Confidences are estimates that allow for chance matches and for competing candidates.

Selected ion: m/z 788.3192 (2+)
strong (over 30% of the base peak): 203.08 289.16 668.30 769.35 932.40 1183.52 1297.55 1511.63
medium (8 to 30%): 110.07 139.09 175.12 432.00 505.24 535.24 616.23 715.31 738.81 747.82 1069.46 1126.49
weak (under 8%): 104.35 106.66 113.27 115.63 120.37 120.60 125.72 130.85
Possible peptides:
1. MM(+15.99)NGGHYTYSENR (toss-up)
2. M(+15.99)MNGGHYTYSENR (toss-up)
Measured neutral mass: 1574.624 Da
Fragment annotation, taking the likeliest candidate: 110.07 Imm-H, 175.12 y1, 289.16 y2, 505.24 y4, 535.24 y8++, 668.30 y5, 769.35 y6, 932.40 y7, 1069.46 y8, 1126.49 y9, 1183.52 y10, 1297.55 y11

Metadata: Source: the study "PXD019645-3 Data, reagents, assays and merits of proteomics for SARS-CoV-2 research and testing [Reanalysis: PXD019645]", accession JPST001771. Recorded for this sample: material: cells. Digestion of the proteins employed trypsin. Which instrument? Orbitrap Fusion Lumos.